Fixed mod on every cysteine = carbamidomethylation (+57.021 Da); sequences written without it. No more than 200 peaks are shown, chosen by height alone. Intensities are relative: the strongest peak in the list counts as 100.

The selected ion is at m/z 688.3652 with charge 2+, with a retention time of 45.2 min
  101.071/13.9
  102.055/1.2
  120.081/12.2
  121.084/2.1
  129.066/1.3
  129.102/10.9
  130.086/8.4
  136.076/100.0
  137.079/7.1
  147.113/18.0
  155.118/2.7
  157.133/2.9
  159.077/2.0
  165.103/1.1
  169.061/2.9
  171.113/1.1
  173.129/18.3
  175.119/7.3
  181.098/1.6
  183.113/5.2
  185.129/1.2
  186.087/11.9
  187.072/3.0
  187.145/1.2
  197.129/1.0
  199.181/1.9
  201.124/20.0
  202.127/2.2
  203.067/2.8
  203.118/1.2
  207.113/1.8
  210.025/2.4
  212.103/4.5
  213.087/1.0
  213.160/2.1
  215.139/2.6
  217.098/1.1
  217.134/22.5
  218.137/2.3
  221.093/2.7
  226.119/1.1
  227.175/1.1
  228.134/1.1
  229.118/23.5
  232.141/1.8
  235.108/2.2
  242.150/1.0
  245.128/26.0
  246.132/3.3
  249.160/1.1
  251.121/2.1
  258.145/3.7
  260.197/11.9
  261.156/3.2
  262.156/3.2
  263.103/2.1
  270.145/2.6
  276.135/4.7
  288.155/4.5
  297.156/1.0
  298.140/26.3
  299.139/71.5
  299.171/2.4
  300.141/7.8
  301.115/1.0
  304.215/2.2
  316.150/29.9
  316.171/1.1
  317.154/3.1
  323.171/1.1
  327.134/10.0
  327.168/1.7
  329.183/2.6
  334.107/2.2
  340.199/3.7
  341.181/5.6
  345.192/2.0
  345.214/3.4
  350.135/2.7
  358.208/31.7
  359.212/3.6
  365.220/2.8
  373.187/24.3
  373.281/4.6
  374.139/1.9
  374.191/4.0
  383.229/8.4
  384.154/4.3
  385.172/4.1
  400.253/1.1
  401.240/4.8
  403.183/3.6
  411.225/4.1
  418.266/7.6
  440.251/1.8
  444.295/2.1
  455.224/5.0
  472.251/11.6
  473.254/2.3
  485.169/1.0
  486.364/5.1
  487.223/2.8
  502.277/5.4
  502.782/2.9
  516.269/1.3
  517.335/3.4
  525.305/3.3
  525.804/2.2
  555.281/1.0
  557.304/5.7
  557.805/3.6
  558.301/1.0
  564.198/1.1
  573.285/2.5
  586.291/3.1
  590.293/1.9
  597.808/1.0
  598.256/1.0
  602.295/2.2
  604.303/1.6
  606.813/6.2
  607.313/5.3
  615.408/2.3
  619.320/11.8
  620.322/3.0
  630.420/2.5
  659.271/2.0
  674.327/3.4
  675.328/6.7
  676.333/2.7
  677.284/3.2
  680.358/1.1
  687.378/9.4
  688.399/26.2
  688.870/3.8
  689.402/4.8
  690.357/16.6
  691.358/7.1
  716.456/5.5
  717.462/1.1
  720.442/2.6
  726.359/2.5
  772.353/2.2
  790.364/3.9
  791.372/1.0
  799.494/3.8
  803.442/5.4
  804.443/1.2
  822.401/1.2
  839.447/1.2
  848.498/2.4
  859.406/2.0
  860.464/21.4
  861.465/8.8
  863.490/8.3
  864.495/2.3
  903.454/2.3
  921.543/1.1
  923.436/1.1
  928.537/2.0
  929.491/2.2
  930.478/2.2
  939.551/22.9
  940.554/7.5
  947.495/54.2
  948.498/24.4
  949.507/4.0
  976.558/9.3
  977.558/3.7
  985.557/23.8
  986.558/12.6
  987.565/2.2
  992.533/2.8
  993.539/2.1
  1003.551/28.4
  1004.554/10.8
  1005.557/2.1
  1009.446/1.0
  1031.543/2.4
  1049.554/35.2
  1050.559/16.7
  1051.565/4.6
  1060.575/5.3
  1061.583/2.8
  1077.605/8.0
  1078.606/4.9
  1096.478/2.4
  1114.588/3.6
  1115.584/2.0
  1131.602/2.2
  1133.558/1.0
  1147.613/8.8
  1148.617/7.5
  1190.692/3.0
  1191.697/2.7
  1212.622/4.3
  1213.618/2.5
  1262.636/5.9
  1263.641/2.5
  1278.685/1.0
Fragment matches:
147.113,y1
261.156,y2
358.208,y3
472.251,y4
619.320,y5
690.357,y6
803.442,y7
860.464,y8
947.495,y9
1060.575,y10
1147.613,y11
1262.636,y12
229.118,b2
316.150,b3
516.269,b5
573.285,b6
129.102,y1-H2O
130.086,y1-NH3
340.199,y3-H2O
341.181,y3-NH3
455.224,y4-NH3
602.295,y5-NH3
929.491,y9-H2O
298.140,b3-H2O
411.225,b4-H2O
555.281,b6-H2O
201.124,a2
288.155,a3
242.150,GLA internal
258.145,ISG internal
329.183,SGLA internal
403.183,N[Deamidated]SIS internal
120.081,F immonium
121.084,F immonium isotope
202.127,a2 isotope
317.154,b3 isotope
359.212,y3 isotope
473.254,y4 isotope
620.322,y5 isotope
691.358,y6 isotope
804.443,y7 isotope
861.465,y8 isotope
948.498,y9 isotope
949.507,y9 2nd isotope
1061.583,y10 isotope
1148.617,y11 isotope
1263.641,y12 isotope
Assignment: LN[Deamidated]SISGLAFNPNK
Conf.: very high, 99%
Precursor mass error: +1.1 ppm | Protein: Slr2004 protein (slr2004, P73837) | Position in protein: 442-454 | Neutral mass: 1374.716 Da

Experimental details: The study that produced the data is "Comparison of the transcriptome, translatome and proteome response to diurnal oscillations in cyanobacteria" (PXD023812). Sample from Synechocystis sp. PCC 6803 substr. GT-I. Experimental condition: strain: PCC 6803 substrain GT-I; material: cells; medium: BG-11; setting: turbidostat photobioreactor, artificial day-night light regime, 7% CO2. The protein sample was treated with trypsin for digestion. Fragmentation was carried out by HCD, with Q Exactive HF as the instrument.